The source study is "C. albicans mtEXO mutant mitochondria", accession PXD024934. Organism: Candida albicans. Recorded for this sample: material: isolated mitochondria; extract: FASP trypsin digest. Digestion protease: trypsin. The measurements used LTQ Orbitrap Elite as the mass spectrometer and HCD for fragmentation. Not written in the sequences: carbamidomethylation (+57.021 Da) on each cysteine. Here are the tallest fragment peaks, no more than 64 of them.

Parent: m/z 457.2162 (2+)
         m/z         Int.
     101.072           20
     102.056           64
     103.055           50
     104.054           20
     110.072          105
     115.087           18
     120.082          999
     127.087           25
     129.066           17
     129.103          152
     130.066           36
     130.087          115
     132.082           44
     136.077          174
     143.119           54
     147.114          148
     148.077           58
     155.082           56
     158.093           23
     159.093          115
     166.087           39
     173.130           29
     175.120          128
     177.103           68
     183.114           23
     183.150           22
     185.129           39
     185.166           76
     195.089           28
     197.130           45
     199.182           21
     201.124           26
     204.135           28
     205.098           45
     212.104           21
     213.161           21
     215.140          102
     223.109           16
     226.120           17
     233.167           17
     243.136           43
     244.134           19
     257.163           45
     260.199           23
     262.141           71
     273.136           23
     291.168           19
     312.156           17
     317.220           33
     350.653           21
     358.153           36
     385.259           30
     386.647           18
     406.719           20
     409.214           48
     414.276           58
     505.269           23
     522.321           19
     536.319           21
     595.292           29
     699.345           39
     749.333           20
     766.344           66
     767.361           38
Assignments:
  147.11 y1
  262.14 y2
  409.21 y3
  595.29 y4
  205.10 b2
  129.10 y1-H2O
  130.09 y1-NH3
  244.13 y2-H2O
  749.33 y6-NH3
  177.10 a2
  358.15 internal-GNW
  120.08 F immonium
  159.09 W immonium
Peptide call: FGNWFDK, 99%
Theoretical neutral mass: 912.4130 Da
Backbone bonds with an ion: 5 of 6
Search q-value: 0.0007
Cleavage: one end was not made by the enzyme
Residues whose order the peaks leave open: F1-G2